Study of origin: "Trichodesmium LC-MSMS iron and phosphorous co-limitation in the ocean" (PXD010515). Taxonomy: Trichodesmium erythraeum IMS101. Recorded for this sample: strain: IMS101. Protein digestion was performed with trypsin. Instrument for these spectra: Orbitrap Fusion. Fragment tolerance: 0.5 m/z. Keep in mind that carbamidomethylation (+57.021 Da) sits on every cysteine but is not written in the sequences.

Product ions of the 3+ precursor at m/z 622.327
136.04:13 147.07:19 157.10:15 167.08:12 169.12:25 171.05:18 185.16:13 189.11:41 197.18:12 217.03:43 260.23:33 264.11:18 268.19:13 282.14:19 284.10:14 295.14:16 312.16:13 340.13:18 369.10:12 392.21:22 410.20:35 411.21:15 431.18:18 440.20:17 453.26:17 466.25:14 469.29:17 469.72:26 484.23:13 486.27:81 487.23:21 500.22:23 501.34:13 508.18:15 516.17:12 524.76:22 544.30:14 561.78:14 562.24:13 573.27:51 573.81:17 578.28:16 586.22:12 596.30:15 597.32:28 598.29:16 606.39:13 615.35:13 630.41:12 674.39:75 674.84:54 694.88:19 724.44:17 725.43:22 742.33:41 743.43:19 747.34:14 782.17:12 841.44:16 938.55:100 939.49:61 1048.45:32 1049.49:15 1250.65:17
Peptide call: SEITSPPSQPVQQPELK
Confidence: secure, 99%
Elemental formula: C81H133N21O29
Intensity explained: 48%
Cleavages seen: 10 of 16
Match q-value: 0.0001
Order taken from the database: S1-E2, I3-T4, P7-Q9, P14-E15
Fragment matches:
- y1, 147.07
- y2, 260.23
- y4, 486.27
- y6, 742.33
- y7, 841.44
- y8, 938.55
- y8++, 469.72
- y11, 1250.65
- y12++, 674.39
- b2, 217.03
- b4, 431.18
- b6, 615.35
- b11++, 562.24
- y5-H2O, 596.30
- b3-H2O, 312.16
- b5-H2O, 500.22
- a2, 189.11
- y5-NH3 or b6-H2O, 597.32
- y4 isotope, 487.23
- y6 isotope, 743.43
- y8 isotope, 939.49